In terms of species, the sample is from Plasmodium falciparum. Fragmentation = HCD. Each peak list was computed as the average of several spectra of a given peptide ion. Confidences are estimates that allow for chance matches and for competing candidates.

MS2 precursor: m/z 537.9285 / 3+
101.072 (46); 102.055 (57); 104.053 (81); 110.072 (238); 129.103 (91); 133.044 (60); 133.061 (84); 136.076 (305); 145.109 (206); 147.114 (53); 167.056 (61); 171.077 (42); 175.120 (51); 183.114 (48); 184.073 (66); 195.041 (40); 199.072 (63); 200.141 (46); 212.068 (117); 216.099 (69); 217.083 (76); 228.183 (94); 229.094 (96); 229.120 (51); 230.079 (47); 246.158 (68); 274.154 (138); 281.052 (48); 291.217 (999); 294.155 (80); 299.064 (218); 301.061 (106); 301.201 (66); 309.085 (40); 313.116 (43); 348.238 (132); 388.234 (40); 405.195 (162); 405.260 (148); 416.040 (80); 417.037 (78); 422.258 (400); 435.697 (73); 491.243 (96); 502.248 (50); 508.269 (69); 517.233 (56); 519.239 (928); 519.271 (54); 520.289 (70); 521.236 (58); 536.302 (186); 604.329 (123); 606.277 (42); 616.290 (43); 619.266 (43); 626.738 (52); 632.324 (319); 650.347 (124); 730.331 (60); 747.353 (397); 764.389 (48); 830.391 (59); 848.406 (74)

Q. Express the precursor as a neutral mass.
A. 1610.764 Da, found by subtracting 1.00728 from the m/z and multiplying the difference by 3.

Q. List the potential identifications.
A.
1. [+144.1021]-EMNIDTNNNMK[+144.1021], 0.99

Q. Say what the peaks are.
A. immonium E = 102.055; immonium M = 104.053; tag ion = 145.109; internal DT-H2O = 199.072; internal TN = 216.099; internal DT = 217.083; internal NN = 229.094; internal ID = 229.120; a1 = 246.158; b1 = 274.154; y1 = 291.217; b2 = 405.195; y2 = 422.258; a3 = 491.243; b3 = 519.239; y3-NH3 = 519.271; y3 = 536.302; a4 = 604.329; b4 = 632.324; y4 = 650.347; b5-NH3 = 730.331; b5 = 747.353; y5 = 764.389; b6-H2O = 830.391; b6 = 848.406

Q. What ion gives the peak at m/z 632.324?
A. The peak at m/z 632.324 is assigned to b4, which represents the first 4 residues (EMNI), charge 1+.